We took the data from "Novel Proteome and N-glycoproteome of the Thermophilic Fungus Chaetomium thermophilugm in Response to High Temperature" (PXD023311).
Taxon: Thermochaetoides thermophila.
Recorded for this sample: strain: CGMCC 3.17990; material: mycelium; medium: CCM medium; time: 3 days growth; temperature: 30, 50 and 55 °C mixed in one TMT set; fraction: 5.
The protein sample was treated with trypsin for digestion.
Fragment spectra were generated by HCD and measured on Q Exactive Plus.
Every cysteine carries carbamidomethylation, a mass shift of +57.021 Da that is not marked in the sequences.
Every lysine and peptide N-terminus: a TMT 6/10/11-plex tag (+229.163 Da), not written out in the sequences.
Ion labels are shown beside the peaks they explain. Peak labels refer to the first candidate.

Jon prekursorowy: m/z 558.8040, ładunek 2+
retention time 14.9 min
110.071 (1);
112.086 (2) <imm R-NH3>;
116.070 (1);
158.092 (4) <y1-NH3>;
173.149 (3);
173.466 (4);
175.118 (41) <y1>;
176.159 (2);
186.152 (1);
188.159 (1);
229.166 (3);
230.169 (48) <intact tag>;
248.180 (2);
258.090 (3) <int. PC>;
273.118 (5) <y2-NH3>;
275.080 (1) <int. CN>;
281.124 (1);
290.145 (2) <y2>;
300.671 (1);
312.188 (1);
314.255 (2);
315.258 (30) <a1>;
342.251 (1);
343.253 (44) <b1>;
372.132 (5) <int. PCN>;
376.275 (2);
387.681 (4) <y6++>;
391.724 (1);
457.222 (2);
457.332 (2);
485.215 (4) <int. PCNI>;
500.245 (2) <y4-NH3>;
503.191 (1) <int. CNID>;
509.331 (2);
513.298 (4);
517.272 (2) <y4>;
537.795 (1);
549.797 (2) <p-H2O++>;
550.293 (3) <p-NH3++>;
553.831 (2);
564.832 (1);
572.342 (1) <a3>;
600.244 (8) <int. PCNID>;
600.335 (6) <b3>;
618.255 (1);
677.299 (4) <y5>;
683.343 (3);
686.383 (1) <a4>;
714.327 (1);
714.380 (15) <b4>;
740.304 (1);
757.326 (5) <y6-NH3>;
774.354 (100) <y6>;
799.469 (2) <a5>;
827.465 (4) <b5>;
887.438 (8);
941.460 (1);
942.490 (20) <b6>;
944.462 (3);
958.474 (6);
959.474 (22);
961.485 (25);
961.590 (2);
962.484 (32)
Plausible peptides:
- IPCNIDR | 99%
Formula: C44[13C]4H82N13[15N]O14S | Explained intensity: 71% | Bond coverage: 6 of 6 | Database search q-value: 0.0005 | Protein match: 26S proteasome regulatory subunit-like protein (CTHT_0044010, G0S8Z7) | Taxon: Chaetomium thermophilum | Precursor neutral mass: 1115.593 Da | Stretches of unproven order: none